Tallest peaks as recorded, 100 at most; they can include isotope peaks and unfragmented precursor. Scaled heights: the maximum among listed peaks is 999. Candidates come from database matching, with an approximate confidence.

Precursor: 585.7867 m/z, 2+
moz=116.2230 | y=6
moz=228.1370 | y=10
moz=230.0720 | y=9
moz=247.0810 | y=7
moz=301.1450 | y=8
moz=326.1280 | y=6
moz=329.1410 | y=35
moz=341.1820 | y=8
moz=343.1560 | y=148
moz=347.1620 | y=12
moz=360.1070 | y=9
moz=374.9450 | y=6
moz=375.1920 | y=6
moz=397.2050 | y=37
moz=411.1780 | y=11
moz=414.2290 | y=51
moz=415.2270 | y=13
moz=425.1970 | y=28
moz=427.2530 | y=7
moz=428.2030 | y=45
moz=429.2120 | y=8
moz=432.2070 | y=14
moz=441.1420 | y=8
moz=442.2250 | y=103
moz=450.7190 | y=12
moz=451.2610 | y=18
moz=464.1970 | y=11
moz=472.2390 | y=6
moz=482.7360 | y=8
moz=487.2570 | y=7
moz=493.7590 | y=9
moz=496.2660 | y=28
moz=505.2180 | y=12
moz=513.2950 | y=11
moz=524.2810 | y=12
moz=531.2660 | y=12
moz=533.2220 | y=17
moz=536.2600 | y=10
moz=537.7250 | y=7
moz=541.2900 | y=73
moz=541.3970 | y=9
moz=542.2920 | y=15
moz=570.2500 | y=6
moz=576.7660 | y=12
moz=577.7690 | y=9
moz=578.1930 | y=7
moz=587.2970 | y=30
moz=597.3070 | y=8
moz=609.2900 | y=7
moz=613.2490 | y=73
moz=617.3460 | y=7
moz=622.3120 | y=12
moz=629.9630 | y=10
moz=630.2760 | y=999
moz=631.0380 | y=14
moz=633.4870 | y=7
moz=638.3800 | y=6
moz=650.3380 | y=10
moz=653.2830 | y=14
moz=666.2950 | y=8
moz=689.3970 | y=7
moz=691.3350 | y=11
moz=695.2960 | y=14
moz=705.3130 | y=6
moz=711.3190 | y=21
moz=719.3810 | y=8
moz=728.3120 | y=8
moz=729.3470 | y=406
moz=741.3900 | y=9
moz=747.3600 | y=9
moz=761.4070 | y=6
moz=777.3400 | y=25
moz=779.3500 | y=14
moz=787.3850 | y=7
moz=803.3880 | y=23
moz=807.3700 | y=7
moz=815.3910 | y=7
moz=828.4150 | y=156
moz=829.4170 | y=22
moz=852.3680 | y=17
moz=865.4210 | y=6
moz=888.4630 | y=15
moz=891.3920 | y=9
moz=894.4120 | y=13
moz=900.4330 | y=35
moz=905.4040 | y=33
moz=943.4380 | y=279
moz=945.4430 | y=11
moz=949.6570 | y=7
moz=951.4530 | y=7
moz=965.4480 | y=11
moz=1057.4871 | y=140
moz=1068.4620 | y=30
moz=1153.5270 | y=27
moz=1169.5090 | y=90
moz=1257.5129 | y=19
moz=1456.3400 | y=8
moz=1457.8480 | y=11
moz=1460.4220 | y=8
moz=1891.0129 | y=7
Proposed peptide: INDVVPADGDR
Confidence: almost certain
PTMs: none; Elemental formula: C48H79N15O19; Error: -7.5 ppm; Share of listed intensity explained: 71%; Bond coverage: 7 of 10; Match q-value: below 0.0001; Taxon: Periconia digitata
Peak labels: 630.2760 [y6] | 729.3470 [y7] | 943.4380 [y9] | 828.4150 [y8] | 343.1560 [b3] | 1057.4871 [y10] | 442.2250 [b4] | 541.2900 [b5] | 613.2490 [y6-NH3] | 414.2290 [a4] | 329.1410 [internal NDV] | 425.1970 [b4-NH3] | 829.4170 [y8 isotope] | 533.2220 [y5] | 542.2920 [b5 isotope] | 347.1620 [y3] | 524.2810 [b5-NH3] | 513.2950 [a5] | 228.1370 [b2] | 807.3700 [b8-NH3] | 326.1280 [b3-NH3]

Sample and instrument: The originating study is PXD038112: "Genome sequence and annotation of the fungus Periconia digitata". Derived from Periconia digitata. Peptides were generated by digestion with trypsin. What were the spectra measured on? timsTOF Pro.